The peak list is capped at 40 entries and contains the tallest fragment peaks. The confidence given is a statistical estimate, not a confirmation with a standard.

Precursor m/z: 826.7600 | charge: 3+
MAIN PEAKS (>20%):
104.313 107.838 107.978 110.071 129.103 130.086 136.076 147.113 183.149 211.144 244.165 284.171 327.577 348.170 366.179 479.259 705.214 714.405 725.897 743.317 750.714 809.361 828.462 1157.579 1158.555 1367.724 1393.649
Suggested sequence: EVHLELM[Oxidation]KDPISQDSLETIHK, probability 0.90
Mods: oxidation on M7
Formula: C107H176N28O37S
Calculated mass: 2477.2472 Da
Bonds covered: 6 of 20
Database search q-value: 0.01
From protein: Carnitine O-acetyltransferase, mitochondrial (CAT2, P32796)
Protein's organism: Saccharomyces cerevisiae
Observed mass: 2477.258 Da
Stretches of unproven order: E1-H3, E5-D9, P10-I11, S12-I19
Ion assignments: 147.113 is y1, 284.171 is y2, 1157.579 is y10, 1367.724 is y12, 366.179 is b3, 479.259 is b4, 129.103 is y1-H2O, 130.086 is y1-NH3, 348.170 is b3-H2O, 110.071 is imm H

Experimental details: Source organism: Saccharomyces cerevisiae. Conditions of this sample: material: mitochondria; genotype: wild type; method: Orbitrap Exploris 480, DDA positive mode. The digest was prepared with trypsin. MS2 fragmentation method: HCD.